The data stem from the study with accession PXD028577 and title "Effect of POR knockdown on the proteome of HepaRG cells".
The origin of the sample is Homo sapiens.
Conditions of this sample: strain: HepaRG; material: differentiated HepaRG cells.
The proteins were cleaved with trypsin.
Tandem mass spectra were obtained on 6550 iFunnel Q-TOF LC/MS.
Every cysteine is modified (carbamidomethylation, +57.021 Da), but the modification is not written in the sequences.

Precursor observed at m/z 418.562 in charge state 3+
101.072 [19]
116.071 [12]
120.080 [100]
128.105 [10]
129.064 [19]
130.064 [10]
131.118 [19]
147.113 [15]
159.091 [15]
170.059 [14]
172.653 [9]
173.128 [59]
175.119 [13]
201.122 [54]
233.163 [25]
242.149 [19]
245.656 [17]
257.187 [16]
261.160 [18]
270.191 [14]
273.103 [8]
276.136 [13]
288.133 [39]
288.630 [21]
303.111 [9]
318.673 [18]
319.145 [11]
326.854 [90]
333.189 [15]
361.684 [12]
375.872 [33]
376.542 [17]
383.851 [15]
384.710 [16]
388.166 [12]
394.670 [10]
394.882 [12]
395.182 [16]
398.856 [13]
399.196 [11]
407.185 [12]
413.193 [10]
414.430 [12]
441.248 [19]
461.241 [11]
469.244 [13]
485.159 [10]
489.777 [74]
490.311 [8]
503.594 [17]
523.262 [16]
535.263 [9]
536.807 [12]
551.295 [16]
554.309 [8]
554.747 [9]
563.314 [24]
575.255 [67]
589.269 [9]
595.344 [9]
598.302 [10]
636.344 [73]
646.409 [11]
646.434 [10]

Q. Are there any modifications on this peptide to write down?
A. Negative.

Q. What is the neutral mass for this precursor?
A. A neutral mass of 1252.664 Da follows from (m/z − 1.00728) × 3.

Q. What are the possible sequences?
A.
#1 AGFPLAVHSGAAR (secure)

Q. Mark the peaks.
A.
101.072  a2
120.080  immonium F
129.064  b2
175.119  y1
276.136  b3
326.854  y10 3+
384.710  y8 2+
394.882  y12 3+
441.248  y9 2+
461.241  y5
469.244  b10 2+
489.777  y10 2+
554.309  y11-H2O 2+
563.314  y11 2+
598.302  y6